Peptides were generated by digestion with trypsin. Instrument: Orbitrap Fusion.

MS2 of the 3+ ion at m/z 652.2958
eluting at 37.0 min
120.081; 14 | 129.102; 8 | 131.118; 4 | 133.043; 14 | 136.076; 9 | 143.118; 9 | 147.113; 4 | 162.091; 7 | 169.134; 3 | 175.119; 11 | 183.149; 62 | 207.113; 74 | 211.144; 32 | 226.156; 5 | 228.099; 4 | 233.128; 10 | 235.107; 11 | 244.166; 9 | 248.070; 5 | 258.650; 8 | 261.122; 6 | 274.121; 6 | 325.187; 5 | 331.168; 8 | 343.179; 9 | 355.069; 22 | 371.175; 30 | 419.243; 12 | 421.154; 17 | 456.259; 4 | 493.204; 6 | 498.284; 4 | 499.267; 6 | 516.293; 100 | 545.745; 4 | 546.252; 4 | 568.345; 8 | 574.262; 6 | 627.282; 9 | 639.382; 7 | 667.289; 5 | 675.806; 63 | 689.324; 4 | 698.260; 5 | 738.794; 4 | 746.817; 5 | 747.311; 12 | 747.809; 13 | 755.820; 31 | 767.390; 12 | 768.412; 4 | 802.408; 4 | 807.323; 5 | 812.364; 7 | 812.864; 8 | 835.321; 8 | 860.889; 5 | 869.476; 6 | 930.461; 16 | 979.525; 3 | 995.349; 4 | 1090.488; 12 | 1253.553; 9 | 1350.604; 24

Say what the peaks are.
- 175.119: y1 +R
- 419.243: y3 +PF
- 516.293: y4 +P
- 258.650: y4(2+)
- 767.390: y6 +NH
- 930.461: y7 +Y
- 1090.488: y8 +C[Carbamidomethyl]
- 545.745: y8(2+)
- 1253.553: y9 +Y
- 627.282: y9(2+)
- 1350.604: y10 +P
- 675.806: y10(2+)
- 755.820: y11(2+) +C[Carbamidomethyl]
- 812.364: y12(2+) +L
- 860.889: y13(2+) +P
- 574.262: y13(3+)
- 235.107: b2 +SF
- 498.284: y4-H2O
- 499.267: y4-NH3
- 667.289: y10-NH3(2+)
- 747.311: y11-NH3(2+)
- 207.113: a2
- 183.149: int(PL-CO)
- 211.144: int(PL)
- 233.128: int(PY-CO)
- 261.122: int(PY)
- 274.121: int(LC[Carbamidomethyl])
- 371.175: int(PLC[Carbamidomethyl])
- 421.154: int(C[Carbamidomethyl]PY)
- 698.260: int(PYC[Carbamidomethyl]YN)
- 835.321: int(PYC[Carbamidomethyl]YNH)
- 120.081: immonium F
- 133.043: immonium C(cam)
- 136.076: immonium Y
- 546.252: y8(2+) isotope
- 747.809: y11-NH3(2+) isotope
- 812.864: y12(2+) isotope

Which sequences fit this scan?
SFPLC[Carbamidomethyl]PYC[Carbamidomethyl]YNHPPFR (99%)